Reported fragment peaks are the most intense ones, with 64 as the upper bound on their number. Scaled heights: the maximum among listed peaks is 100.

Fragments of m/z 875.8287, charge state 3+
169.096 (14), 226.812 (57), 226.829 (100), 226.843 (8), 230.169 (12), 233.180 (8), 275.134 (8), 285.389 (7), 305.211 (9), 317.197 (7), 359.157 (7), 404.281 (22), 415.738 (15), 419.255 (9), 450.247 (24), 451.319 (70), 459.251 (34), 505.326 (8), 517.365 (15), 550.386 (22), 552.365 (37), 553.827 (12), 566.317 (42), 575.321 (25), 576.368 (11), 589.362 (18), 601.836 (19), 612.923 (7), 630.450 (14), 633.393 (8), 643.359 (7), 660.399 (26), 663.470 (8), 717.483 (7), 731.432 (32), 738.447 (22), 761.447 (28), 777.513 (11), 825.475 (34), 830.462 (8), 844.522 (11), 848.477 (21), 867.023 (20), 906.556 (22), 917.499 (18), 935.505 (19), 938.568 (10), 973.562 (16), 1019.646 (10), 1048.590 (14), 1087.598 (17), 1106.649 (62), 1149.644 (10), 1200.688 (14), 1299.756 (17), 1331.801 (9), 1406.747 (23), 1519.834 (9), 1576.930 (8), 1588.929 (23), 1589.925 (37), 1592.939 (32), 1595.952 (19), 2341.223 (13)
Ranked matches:
1. [TMTpro]-VTAGQSSLTAADIPALSWTK[TMTpro] (confidence 99%)
Molecular formula: C105[13C]14H195N25[15N]4O36 | Monoisotopic mass: 2624.4671 Da | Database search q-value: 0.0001 | Taxon: Bdellovibrio bacteriovorus | Measured neutral mass: 2624.464 Da | Residues whose order the peaks leave open: A10-D12, P14-A15
Peaks accounted for: 451.319 y(1), 1106.649 y(7), 552.365 y(2), 825.475 y(4), 761.447 b(5), 1406.747 b(12), 738.447 y(3), 404.281 b(1), 848.477 b(6), 935.505 b(7), 917.499 b(7)-H2O, 1048.590 b(8), 553.827 y(7)++, 576.368 b(3), 1149.644 b(9), 938.568 y(5), 305.211 whole tag, 1519.834 b(13), 633.393 b(4), 505.326 b(2), 830.462 b(6)-H2O, 359.157 internal-TAAD
Probable co-eluting peptide: [TMTpro]-NGLAAIENLVK[TMTpro] (2+, m/z 875.54): 550.386 y(2), 589.362 b(3), 660.399 b(4), 663.470 y(3), 731.432 b(5), 777.513 y(4), 844.522 b(6), 906.556 y(5), 973.562 b(7), 1019.646 y(6), 1087.598 b(8), 1200.688 b(9), 1299.756 b(10)

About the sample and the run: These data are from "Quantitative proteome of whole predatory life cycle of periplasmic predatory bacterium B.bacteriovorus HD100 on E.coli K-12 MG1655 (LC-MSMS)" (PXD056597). Origin (species): Bdellovibrio bacteriovorus HD100. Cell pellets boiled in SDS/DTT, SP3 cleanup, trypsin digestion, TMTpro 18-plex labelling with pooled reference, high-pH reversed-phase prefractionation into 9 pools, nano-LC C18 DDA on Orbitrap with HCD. Proteins were cut into peptides with trypsin. The spectra were recorded on Orbitrap Fusion Lumos.